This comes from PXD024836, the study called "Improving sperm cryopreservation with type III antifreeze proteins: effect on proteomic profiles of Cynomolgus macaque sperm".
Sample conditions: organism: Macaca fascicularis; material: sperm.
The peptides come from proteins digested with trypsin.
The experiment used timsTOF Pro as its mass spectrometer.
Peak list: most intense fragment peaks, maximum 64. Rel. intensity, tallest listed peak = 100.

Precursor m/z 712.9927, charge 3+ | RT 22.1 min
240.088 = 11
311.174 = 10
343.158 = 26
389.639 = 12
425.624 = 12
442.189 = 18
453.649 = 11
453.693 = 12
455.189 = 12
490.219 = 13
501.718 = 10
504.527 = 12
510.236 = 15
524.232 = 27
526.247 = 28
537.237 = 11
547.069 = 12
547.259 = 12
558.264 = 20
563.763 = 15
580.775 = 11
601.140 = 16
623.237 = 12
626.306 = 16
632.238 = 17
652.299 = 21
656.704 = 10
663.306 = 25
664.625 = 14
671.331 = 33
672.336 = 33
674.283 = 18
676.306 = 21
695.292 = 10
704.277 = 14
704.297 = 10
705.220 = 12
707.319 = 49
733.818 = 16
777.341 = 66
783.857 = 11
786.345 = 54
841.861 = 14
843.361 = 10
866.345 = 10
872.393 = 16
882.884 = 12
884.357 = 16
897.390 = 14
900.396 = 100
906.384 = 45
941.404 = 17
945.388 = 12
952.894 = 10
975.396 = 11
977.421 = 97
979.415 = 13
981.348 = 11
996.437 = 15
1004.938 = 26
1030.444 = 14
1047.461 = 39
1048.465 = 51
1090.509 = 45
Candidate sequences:
#1 KAEQDVDNFLAENHSYEK, almost certain
Calculated monoisotopic mass: 2135.9760 Da
Precursor mass error: -9.2 ppm
Share of listed intensity explained: 60%
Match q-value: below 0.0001
Precursor neutral mass: 2135.956 Da
Residues whose order the peaks leave open: A2-V6, S15-K18
Fragment ions:
240.088 = 11 <unknown>
311.174 = 10 <b3-H2O>
343.158 = 26 <internal QDV>
389.639 = 12 <unknown>
425.624 = 12 <unknown>
442.189 = 18 <b8-NH3++>
453.649 = 11 <unknown>
453.693 = 12 <y7++>
455.189 = 12 <unknown>
490.219 = 13 <unknown>
501.718 = 10 <unknown>
504.527 = 12 <unknown>
510.236 = 15 <unknown>
524.232 = 27 <b9++>
526.247 = 28 <y4>
537.237 = 11 <y9-NH3++>
547.069 = 12 <unknown>
547.259 = 12 <unknown>
558.264 = 20 <unknown>
563.763 = 15 <unknown>
580.775 = 11 <b10++>
601.140 = 16 <unknown>
623.237 = 12 <unknown>
626.306 = 16 <unknown>
632.238 = 17 <unknown>
652.299 = 21 <unknown>
656.704 = 10 <unknown>
663.306 = 25 <y5>
664.625 = 14 <unknown>
671.331 = 33 <b6>
672.336 = 33 <unknown>
674.283 = 18 <unknown>
676.306 = 21 <y11++>
695.292 = 10 <unknown>
704.277 = 14 <unknown>
704.297 = 10 <unknown>
705.220 = 12 <unknown>
707.319 = 49 <precursor-NH3+++>
733.818 = 16 <y12++>
777.341 = 66 <y6>
783.857 = 11 <unknown>
786.345 = 54 <b7>
841.861 = 14 <unknown>
843.361 = 10 <unknown>
866.345 = 10 <unknown>
872.393 = 16 <unknown>
882.884 = 12 <unknown>
884.357 = 16 <unknown>
897.390 = 14 <unknown>
900.396 = 100 <b8>
906.384 = 45 <y7>
941.404 = 17 <unknown>
945.388 = 12 <unknown>
952.894 = 10 <unknown>
975.396 = 11 <unknown>
977.421 = 97 <y8>
979.415 = 13 <unknown>
981.348 = 11 <unknown>
996.437 = 15 <y17-NH3++>
1004.938 = 26 <y17++>
1030.444 = 14 <b9-NH3>
1047.461 = 39 <b9>
1048.465 = 51 <b9 isotope>
1090.509 = 45 <y9>